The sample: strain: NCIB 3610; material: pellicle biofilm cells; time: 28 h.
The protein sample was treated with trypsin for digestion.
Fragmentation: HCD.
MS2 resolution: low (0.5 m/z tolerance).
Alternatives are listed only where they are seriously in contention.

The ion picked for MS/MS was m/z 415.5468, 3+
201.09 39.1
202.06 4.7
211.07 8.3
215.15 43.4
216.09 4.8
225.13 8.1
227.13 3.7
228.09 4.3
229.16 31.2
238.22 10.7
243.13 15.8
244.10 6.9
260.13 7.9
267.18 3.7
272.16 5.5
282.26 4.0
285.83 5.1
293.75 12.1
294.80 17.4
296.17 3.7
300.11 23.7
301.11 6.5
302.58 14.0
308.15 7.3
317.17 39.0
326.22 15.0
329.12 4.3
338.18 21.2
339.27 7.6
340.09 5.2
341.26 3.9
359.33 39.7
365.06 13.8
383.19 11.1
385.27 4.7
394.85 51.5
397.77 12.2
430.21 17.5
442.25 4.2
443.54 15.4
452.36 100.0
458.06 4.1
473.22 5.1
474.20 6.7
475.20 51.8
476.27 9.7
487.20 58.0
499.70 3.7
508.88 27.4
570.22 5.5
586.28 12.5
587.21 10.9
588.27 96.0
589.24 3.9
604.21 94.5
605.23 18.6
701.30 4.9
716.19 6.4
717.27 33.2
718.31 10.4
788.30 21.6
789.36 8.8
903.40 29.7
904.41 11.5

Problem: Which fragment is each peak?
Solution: 338.18 y2 +YR, 475.20 y3 +H, 238.22 y3(2+), 604.21 y4 +E, 302.58 y4(2+), 717.27 y5 +I, 359.33 y5(2+), 788.30 y6 +A, 394.85 y6(2+), 903.40 y7 +D, 452.36 y7(2+), 508.88 y8(2+) +I, 229.16 b2 +EV, 586.28 y4-H2O, 211.07 b2-H2O, 201.09 a2, 476.27 y3 isotope, 605.23 y4 isotope, 718.31 y5 isotope, 789.36 y6 isotope, 904.41 y7 isotope

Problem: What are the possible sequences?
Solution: {"EVIDAIEHYR": 0.99}

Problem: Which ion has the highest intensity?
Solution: Ion y7(2+) is the peak at m/z 452.36: the last 7 residues (DAIEHYR), charge 2+.